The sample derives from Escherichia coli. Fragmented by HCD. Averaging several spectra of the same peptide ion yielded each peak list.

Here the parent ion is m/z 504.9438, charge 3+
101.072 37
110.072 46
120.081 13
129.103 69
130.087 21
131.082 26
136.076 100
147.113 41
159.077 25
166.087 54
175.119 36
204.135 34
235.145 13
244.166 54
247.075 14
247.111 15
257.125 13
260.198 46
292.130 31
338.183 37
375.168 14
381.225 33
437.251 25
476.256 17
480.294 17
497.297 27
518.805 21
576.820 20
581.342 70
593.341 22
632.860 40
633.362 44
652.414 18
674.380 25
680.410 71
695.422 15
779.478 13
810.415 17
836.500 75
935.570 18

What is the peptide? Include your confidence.
ASQGAYVGVVTVHPK
Reliability: 99%

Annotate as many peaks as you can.
y1 147.11, y2 244.17, y3 381.23, y4 480.29, y5 581.34, y6 680.41, y7 779.48, y8 836.50, y9 935.57, b2 159.08, y1-H2O 129.10, y1-NH3 130.09, y11-NH3 2+ 576.82, a2 131.08, internal QGA 257.13, internal GAY 292.13, internal TVH 338.18, internal VTVH 437.25, Imm-Q 101.07, Imm-H 110.07, Imm-Y 136.08

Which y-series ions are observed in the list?
y1, y2, y3, y4, y5, y6, y7, y8 and y9.

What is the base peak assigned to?
The ion at m/z 136.076 is Imm-Y, corresponding to the immonium ion of tyrosine.